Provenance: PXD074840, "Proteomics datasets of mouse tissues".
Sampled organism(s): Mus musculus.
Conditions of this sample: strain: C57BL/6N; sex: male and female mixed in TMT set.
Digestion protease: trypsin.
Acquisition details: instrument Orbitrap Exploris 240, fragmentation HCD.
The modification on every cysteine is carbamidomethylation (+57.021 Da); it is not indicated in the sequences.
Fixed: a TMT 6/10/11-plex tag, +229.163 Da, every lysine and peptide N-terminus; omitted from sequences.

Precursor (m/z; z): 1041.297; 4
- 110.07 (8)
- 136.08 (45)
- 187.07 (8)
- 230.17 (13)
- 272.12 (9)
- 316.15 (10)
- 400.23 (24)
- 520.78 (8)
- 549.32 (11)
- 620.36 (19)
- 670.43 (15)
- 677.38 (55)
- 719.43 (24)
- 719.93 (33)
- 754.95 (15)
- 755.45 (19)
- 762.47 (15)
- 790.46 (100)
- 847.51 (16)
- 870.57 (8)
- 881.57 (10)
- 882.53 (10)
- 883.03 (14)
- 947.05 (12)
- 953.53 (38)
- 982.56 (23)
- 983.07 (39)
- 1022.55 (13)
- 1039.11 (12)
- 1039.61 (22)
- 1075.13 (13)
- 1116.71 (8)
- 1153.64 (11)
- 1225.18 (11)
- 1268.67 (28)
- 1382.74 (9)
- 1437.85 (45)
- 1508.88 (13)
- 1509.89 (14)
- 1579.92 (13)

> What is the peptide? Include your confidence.
1. ATFAGLYSLDMGEEGDQAIAEALAAPSHFVLKPQR | 99%

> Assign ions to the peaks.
[(400.23, "y3"), (870.57, "y5"), (1116.71, "y7"), (1437.85, "y10"), (719.43, "y10^2"), (1508.88, "y11"), (754.95, "y11^2"), (1579.92, "y12"), (882.53, "y14^2"), (947.05, "y15^2"), (982.56, "y16^2"), (1039.11, "y17^2"), (549.32, "b3"), (620.36, "b4"), (677.38, "b5"), (790.46, "b6"), (953.53, "b7"), (1153.64, "b9"), (1268.67, "b10"), (1022.55, "b8-18"), (762.47, "a6"), (187.07, "int(GE)"), (272.12, "int(AEA)"), (316.15, "int(SLD)"), (110.07, "imm. H"), (136.08, "imm. Y"), (230.17, "tag ion"), (719.93, "y10^2 iso1"), (755.45, "y11^2 iso1"), (883.03, "y14^2 iso1"), (983.07, "y16^2 iso1"), (1039.61, "y17^2 iso1"), (1509.89, "y11 iso1")]

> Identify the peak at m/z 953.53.
The ion observed at m/z 953.53 is b7. It represents the first 7 residues (ATFAGLY), charge 1+.